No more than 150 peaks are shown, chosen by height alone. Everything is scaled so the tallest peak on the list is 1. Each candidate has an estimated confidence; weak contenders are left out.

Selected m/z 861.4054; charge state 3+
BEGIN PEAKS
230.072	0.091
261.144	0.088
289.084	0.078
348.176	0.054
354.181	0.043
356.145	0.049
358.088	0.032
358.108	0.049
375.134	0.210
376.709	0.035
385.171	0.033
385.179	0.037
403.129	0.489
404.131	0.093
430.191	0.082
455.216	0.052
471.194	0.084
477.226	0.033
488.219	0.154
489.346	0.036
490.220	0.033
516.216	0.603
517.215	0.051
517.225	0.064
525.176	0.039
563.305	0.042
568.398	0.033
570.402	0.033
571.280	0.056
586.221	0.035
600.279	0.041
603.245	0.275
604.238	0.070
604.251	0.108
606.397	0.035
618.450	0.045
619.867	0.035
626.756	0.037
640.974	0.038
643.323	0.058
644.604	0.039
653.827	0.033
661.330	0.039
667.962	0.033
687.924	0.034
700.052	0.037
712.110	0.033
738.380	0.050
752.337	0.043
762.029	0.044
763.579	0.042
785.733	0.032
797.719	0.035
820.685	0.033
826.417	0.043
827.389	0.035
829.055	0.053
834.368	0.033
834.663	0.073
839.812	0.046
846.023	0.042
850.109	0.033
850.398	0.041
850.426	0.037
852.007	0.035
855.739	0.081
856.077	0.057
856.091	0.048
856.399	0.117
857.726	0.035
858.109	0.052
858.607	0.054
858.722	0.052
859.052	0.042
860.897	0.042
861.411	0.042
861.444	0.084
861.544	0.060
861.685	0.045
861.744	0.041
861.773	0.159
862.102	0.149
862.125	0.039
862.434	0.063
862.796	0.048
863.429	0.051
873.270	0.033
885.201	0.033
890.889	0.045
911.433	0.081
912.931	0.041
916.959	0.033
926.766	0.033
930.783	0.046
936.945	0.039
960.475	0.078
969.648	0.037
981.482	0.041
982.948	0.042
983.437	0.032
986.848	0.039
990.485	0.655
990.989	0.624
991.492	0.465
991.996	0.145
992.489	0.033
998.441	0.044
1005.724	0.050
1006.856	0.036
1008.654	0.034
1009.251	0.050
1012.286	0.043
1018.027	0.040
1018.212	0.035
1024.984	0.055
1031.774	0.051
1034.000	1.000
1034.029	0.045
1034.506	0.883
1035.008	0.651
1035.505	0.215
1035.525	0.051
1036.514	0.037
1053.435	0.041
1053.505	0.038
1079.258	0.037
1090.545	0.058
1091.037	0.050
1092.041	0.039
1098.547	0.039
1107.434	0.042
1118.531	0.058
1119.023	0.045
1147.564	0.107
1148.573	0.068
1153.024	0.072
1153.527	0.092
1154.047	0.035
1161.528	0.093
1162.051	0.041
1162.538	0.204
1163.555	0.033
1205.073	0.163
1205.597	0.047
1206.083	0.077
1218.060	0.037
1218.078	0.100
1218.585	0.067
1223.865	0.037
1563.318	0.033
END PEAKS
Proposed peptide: (+42.01)-MDNLSPEEVQLRAHQVTDESLE - 90%
Share of listed intensity explained: 60%; Protein: Synaptosomal-associated protein 23 (Snap23, O09044); Residues: 1-22; Protein's organism: Mus musculus; Precursor neutral mass: 2581.194 Da; Stretches of unproven order: P6-D18
Fragment assignments:
  261.14 y2
  289.08 b2
  348.18 y3
  356.15 internal PEE
  375.13 a3
  403.13 b3
  404.13 b3 13C
  430.19 internal DNLS
  488.22 a4
  516.22 b4
  517.22 b4 13C
  586.22 b5-NH3
  603.25 b5
  604.25 b5 13C
  855.74 parent-NH3 3+
  856.08 parent-NH3 3+ 13C
  936.95 b16-NH3 2+
  981.48 y17-H2O 2+
  990.49 y17 2+
  990.99 y17 2+ 13C
  991.49 y17 2+ 13C2
  992.00 y17 2+ 13C3
  1024.98 y18-H2O 2+
  1034.00 y18 2+
  1034.51 y18 2+ 13C
  1035.01 y18 2+ 13C2
  1035.51 y18 2+ 13C3
  1053.51 b18 2+
  1090.55 y19 2+
  1147.56 y20 2+
  1153.02 b20-NH3 2+
  1153.53 b20-NH3 2+ 13C
  1161.53 b20 2+
  1205.07 y21 2+
  1218.08 b21 2+
  1218.59 b21 2+ 13C

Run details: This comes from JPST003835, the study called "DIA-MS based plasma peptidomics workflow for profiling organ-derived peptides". Sample source (organism): Mus musculus. Sample details: material: plasma; extract: endogenous peptide extract. The workflow contained no protease digestion step. Instrument used: timsTOF HT.